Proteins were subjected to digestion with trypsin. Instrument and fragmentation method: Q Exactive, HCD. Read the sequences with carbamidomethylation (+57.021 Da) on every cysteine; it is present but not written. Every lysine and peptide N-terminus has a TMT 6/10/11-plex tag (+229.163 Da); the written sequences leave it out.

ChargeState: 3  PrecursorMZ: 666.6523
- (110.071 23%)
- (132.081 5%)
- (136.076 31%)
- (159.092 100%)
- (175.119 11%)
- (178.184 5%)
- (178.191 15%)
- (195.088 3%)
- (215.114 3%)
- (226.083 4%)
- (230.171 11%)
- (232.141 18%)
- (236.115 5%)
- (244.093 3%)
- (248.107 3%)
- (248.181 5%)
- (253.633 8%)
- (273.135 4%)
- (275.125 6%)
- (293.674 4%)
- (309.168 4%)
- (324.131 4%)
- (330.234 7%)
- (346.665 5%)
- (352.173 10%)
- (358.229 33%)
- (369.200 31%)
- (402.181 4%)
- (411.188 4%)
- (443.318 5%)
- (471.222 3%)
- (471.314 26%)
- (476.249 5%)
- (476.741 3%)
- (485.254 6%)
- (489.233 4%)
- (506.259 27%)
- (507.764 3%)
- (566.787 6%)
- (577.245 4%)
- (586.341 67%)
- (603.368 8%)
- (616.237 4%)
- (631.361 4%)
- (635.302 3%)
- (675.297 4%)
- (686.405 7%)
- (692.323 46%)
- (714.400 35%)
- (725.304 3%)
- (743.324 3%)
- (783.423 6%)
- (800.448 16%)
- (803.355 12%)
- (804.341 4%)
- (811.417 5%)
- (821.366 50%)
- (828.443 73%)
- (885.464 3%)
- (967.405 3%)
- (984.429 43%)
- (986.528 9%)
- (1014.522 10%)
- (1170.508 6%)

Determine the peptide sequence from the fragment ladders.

Precursor: m/z 666.6523; charge: 3+; neutral mass: 1996.935 Da.

y series | from C-terminus | start H2O + H+ (19.018):
y1 175.119: +156.101 = R
y2 232.141: +57.022 = G
y3 369.200: +137.059 = H
y4 506.259: +137.059 = H
y5 635.302: +129.043 = E
y6 692.323: +57.021 = G
y7 821.366: +129.043 = E
y8 984.429: +163.063 = Y
y9 1170.508: +186.079 = W
From the final y ion to the whole peptide (MH+): 827.43 = a gap, not read here

With a proton (1.007) as the starting point, the b ladder from the N-terminus reads:
b1 358.229: +357.222 = Q with the terminal +229.16
b2 471.314: +113.085 = L/I
b3 586.341: +115.027 = D
b4 714.400: +128.059 = Q
b5 828.443: +114.043 = N
b6 1014.522: +186.079 = W

This spectrum was matched to QIDQNWYEGEHHGR, which has a computed mass of 1996.934 Da. Caveat: nothing in these steps tells L from I.

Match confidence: very high
Peak assignments:
immonium H	110.07
immonium Y	136.08
immonium W	159.09
y1	175.12
internal HG	195.09
y2-NH3	215.11
tag ion	230.17
y2	232.14
internal DQ	244.09
y4++	253.63
internal HH	275.13
internal GEH	324.13
a1	330.23
y6++	346.67
y3-NH3	352.17
b1	358.23
y3	369.20
y7-H2O++	402.18
y7++	411.19
a2	443.32
internal IDQN	471.22
b2	471.31
y4-NH3	489.23
y4	506.26
y9-NH3++	577.25
b3	586.34
y5	635.30
y6-NH3	675.30
a4	686.41
y6	692.32
b4	714.40
a5	800.45
y7-H2O	803.36
y7-NH3	804.34
b5-NH3	811.42
y7	821.37
b5	828.44
y8-NH3	967.41
y8	984.43
a6	986.53
b6	1014.52
y9	1170.51